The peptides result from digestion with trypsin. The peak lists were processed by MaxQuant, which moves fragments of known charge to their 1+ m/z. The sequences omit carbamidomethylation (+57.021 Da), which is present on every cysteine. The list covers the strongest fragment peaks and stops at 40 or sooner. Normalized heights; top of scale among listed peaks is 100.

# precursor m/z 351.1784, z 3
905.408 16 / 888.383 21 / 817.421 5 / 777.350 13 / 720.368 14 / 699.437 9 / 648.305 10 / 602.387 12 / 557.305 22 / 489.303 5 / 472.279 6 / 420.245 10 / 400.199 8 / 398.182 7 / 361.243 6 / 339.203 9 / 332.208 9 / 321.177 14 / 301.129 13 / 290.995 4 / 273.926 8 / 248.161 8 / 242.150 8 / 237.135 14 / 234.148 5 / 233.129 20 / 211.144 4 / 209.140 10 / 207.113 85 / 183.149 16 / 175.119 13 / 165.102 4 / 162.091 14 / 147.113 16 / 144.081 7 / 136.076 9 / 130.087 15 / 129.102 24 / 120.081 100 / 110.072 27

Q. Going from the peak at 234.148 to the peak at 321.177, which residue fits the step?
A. Gap of 87.029 observed, consistent with residue mass 87.032 for serine (S).

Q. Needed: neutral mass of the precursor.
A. 1050.513 Da, found by subtracting 1.00728 from the m/z and multiplying the difference by 3.

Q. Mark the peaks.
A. 147.113 -> y1 +K | 234.148 -> y2 +S | 321.177 -> y3 +S | 420.245 -> y4 +V | 557.305 -> y5 +H | 720.368 -> y6 +Y | 817.421 -> y7 +P | 905.408 -> b8 | 129.102 -> y1-H2O | 130.087 -> y1-NH3 | 207.113 -> a2 | 209.140 -> int(HV-CO) | 237.135 -> int(HV) | 301.129 -> int(YH) | 398.182 -> int(PYH) | 400.199 -> int(YHV) | 110.072 -> H immonium | 120.081 -> F immonium | 136.076 -> Y immonium

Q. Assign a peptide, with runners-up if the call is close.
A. SFPYHVSSK - 99%

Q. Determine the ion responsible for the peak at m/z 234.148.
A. For m/z 234.148, the assignment is y2: the last 2 residues (SK), charge 1+.

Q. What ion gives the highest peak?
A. Assignment for m/z 120.081: F immonium, i.e. the immonium ion of phenylalanine.